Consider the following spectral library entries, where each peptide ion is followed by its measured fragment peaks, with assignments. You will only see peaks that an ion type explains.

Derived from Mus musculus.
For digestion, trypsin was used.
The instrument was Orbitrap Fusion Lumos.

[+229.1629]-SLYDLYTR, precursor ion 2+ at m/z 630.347
136.0760 [81] imm(Y) / 158.0928 [14] y1-17 / 175.1194 [51] y1 / 230.1708 [97] cleaved tag / 259.1407 [16] y2-17 / 276.1674 [7] y2
289.2081 [8] a1 / 317.2032 [19] b1 / 392.1828 [9] int(LYD) / 402.2924 [7] a2 / 422.2047 [7] y3-17 / 430.2873 [20] b2
439.2310 [5] y3 / 552.3155 [59] y4 / 593.3511 [10] b3 / 667.3430 [5] y5 / 708.3785 [100] b4 / 793.4705 [6] a5
821.4626 [26] b5 / 830.4062 [7] y6
ID confidence: high, 99%

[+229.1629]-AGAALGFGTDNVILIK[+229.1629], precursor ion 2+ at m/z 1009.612
120.0810 [34] imm(F) / 200.1035 [4] int(GAA) / 205.0974 [4] int(GF) / 230.0774 [4] int(DN) / 230.1706 [100] cleaved tag / 262.1193 [3] int(GFG)
273.2130 [13] a1 / 301.2081 [18] b1 / 329.1449 [3] int(DNV) / 358.2295 [17] b2 / 376.2766 [61] y1 / 388.1477 [4] int(GTDN)
401.2718 [22] a3 / 421.1723 [3] int(FGTD) / 429.2668 [52] b3 / 472.3095 [11] a4 / 489.3611 [23] y2 / 500.3044 [61] b4
585.3937 [10] a5 / 602.4450 [23] y3 / 613.3887 [34] b5 / 670.4102 [37] b6 / 715.5297 [10] y4 / 789.4822 [8] a7
817.4792 [10] b7 / 874.5007 [9] b8 / 928.6402 [6] y6 / 1090.5768 [12] b10 / 1204.6184 [16] b11 / 1275.6886 [5] a12
1303.6846 [10] b12 / 1416.7645 [3] b13 / 1417.7720 [5] b13+i
ID confidence: high, 99%

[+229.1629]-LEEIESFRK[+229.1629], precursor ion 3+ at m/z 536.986
120.0811 [21] imm(F) / 215.1395 [4] int(EI-28) / 230.1709 [100] cleaved tag / 243.1346 [4] int(EI) / 259.0931 [6] int(EE) / 315.2603 [11] a1
343.2553 [16] b1 / 376.2769 [43] y1 / 383.7434 [33] y4(2+) / 444.3030 [5] a2 / 472.2982 [25] b2 / 504.8072 [16] y6(2+)
515.3519 [19] y2-17 / 569.3286 [9] y7(2+) / 573.3461 [15] a3 / 601.3412 [71] b3 / 617.3396 [7] b8(2+) / 633.8502 [15] y8(2+)
662.4208 [13] y3-17 / 686.4307 [6] a4 / 714.4256 [28] b4 / 749.4528 [20] y4-17 / 766.4791 [4] y4 / 815.4734 [6] a5
843.4680 [23] b5 / 878.4955 [13] y5-17 / 895.5228 [5] y5 / 912.4893 [5] b6-18 / 930.5006 [10] b6 / 1266.6901 [5] y8
ID confidence: high, 99%

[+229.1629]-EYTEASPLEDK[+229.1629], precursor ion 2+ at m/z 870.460
136.0760 [20] imm(Y) / 230.1707 [100] cleaved tag / 331.2189 [23] a1 / 359.2137 [37] b1 / 376.2766 [55] y1 / 455.2135 [5] int(PLED)
491.3029 [11] y2 / 494.2821 [15] a2 / 522.2768 [15] b2 / 620.3469 [5] y3 / 623.3242 [13] b3 / 724.3733 [8] a4
752.3676 [37] b4 / 823.4068 [25] b5 / 830.4833 [32] y5 / 892.4249 [6] b6-18 / 910.4369 [13] b6 / 917.5173 [8] y6
988.5504 [7] y7
ID confidence: high, 99%

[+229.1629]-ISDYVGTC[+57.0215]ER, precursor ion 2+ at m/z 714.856
133.0434 [11] imm(C(cam)) / 136.0761 [15] imm(Y) / 158.0928 [9] y1-17 / 159.0769 [2] int(GT) / 175.1194 [39] y1 / 230.1708 [100] cleaved tag
262.0864 [8] int(TC[+57.0215]) / 287.1359 [5] y2-17 / 290.0813 [5] int(C[+57.0215]E) / 304.1624 [4] y2 / 315.2603 [25] a1 / 343.2552 [19] b1
366.1304 [8] int(SDY) / 430.2870 [6] b2 / 447.1665 [12] y3-17 / 464.1933 [4] y3 / 545.3145 [51] b3 / 548.2152 [3] y4-17
565.2406 [3] y4 / 605.2363 [6] y5-17 / 622.2628 [8] y5 / 680.3831 [6] a4 / 704.3047 [3] y6-17 / 708.3782 [31] b4
721.3312 [6] y6 / 779.4514 [5] a5 / 807.4464 [14] b5 / 864.4680 [13] b6 / 867.3704 [3] y7-17 / 884.3942 [43] y7
937.5195 [4] a7 / 947.5054 [3] b7-18 / 965.5146 [4] b7 / 999.4221 [5] y8 / 1086.4525 [16] y9
ID confidence: high, 99%